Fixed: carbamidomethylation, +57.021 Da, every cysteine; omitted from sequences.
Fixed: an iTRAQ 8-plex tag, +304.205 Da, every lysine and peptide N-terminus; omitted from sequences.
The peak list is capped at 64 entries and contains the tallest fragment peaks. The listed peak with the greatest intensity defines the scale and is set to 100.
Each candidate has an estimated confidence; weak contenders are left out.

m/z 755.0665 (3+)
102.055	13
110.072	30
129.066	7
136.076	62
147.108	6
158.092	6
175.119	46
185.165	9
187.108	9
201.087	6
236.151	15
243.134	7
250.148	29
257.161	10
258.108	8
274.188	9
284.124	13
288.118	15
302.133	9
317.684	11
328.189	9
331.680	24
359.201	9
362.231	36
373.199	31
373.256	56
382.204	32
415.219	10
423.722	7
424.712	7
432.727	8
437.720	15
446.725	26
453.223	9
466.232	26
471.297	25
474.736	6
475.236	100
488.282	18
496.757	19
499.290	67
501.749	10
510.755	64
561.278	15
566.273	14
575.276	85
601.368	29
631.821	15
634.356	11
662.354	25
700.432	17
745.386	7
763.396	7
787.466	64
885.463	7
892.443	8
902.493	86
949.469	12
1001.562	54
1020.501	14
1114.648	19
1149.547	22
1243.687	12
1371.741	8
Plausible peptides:
- GHYTEGAELVDSVLDVVR, near certain, 99%
Modified residues: only the fixed ones
Chemical formula: C92[13C]7H159N26[15N]O33
Monoisotopic mass: 2262.1799 Da
Mass error: -1.0 ppm
Backbone bonds with an ion: 17 of 17
Annotated peaks: immonium E (102.055), immonium H (110.072), int. GA (129.066), immonium Y (136.076), y_1-NH3 (158.092), y_1 (175.119), int. SV (187.108), int. AE (201.087), int. EL (243.134), b_2++ (250.148), y_2-NH3 (257.161), int. EGA (258.108), y_2 (274.188), int. VDS-H2O (284.124), int. TEG (288.118), int. VDS (302.133), b_3++ (331.680), b_1 (362.231), b_4-H2O++ (373.199), y_3 (373.256), b_4++ (382.204), int. LVDS (415.219), b_5-H2O++ (437.720), b_5++ (446.725), b_6-H2O++ (466.232), a_2 (471.297), b_6++ (475.236), y_4 (488.282), b_2 (499.290), b_7-H2O++ (501.749), b_7++ (510.755), b_8-H2O++ (566.273), b_8++ (575.276), y_5 (601.368), b_9++ (631.821), a_3 (634.356), b_3 (662.354), y_6 (700.432), b_4-H2O (745.386), b_4 (763.396), y_7 (787.466), y_8-NH3 (885.463), b_5 (892.443), y_8 (902.493), b_6 (949.469), y_9 (1001.562), b_7 (1020.501), y_10 (1114.648), b_8 (1149.547), y_11 (1243.687), y_13 (1371.741)

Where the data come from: The enzyme used for digestion was trypsin. Spectra from Q Exactive.